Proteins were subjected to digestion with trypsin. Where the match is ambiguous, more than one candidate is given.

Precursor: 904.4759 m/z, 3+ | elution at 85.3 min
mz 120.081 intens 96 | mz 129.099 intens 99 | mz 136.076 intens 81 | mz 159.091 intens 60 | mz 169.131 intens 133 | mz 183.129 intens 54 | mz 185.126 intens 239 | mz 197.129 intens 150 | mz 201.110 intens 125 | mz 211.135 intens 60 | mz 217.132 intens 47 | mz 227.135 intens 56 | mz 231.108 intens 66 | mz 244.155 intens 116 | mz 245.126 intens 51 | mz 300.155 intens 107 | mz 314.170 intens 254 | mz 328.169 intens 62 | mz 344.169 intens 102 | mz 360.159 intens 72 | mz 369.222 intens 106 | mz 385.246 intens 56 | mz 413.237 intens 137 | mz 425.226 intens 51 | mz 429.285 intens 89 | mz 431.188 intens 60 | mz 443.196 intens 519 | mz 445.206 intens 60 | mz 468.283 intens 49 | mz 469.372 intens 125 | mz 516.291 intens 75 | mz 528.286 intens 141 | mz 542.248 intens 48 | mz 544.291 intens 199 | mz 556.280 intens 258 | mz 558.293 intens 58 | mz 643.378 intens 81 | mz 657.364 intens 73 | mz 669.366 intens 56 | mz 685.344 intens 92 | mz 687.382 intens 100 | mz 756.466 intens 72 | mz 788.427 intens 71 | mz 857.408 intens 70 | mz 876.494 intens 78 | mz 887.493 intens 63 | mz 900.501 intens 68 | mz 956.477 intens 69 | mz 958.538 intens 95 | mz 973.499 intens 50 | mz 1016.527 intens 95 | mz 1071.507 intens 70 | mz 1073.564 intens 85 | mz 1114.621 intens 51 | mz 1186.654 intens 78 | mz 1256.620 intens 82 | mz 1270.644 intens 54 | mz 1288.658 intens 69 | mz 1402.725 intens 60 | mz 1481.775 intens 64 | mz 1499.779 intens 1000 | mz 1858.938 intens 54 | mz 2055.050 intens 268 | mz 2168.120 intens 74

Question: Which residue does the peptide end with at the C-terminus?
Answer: K (lysine).

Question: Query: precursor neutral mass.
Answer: 2710.406 Da, found by subtracting 1.00728 from the m/z and multiplying the difference by 3.

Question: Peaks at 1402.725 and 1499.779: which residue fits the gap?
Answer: The residue mass of proline (P) is 97.053, which matches the gap of 97.054.

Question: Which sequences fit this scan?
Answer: LAEVMLPVMDIPSELDAMLVN(+0.98)GKPK (95%)

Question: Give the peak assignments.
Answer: {"y4+": 429.285, "y6+": 643.378, "y7+": 756.466, "y8+": 887.493, "y9+": 958.538, "y10+": 1073.564, "y11+": 1186.654, "y13+": 1402.725, "y14+": 1499.779, "y17+": 1858.938, "y19+": 2055.050, "b2+": 185.126, "b3+": 314.170, "b4+": 413.237, "b6+": 657.364, "b20+": 2168.120, "y2-NH3+": 227.135, "y10-H2O++": 528.286, "y14-H2O+": 1481.775, "a4+": 385.246, "int. PV": 197.129, "int. AEV": 300.155, "int. PVM": 328.169, "int. EVM": 360.159, "int. PVMD": 443.196, "int. PSELD": 542.248, "int. PVMDI": 556.280}

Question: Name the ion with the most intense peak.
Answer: The m/z 1499.779 peak is y14+, meaning the last 14 residues (PSELDAMLVNGKPK), charge 1+.

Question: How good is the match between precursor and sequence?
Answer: The theoretical m/z is 904.4738, which gives an error of +2.3 ppm.

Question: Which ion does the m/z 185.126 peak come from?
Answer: The ion observed at m/z 185.126 is b2+. It represents the first 2 residues (LA), charge 1+.

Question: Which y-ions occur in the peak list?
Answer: y4, y6, y7, y8, y9, y10, y11, y13, y14, y17 and y19.